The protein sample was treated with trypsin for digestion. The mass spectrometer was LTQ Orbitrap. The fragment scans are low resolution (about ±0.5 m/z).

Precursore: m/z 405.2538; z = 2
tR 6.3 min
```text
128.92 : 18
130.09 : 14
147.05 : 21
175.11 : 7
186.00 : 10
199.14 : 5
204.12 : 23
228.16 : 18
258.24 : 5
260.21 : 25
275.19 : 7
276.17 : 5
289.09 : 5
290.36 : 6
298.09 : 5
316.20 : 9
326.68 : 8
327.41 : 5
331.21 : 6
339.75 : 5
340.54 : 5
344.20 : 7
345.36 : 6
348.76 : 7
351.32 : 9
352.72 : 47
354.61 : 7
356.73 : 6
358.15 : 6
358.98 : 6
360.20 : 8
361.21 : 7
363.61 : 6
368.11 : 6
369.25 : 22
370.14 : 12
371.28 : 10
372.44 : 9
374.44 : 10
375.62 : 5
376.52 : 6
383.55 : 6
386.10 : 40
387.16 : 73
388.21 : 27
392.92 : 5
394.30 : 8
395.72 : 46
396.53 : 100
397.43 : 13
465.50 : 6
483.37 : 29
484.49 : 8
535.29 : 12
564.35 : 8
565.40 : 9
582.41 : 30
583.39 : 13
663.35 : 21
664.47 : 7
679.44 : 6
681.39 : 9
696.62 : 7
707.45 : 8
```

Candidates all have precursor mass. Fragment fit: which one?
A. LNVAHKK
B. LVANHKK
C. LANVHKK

A, peptide LNVAHKK. Counting the matched b and y ions gives 10 for A, 6 for B and 6 for C.

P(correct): 0.95
Fragment matches: 396.53 -> precursor-H2O^2, 582.41 -> y5, 483.37 -> y4, 663.35 -> b6, 147.05 -> y1, 228.16 -> b2, 583.39 -> y5 13C, 535.29 -> b5, 484.49 -> y4 13C, 394.30 -> y3-H2O, 348.76 -> y6^2, 275.19 -> y2, 664.47 -> b6 13C, 679.44 -> y6-NH3, 258.24 -> y2-NH3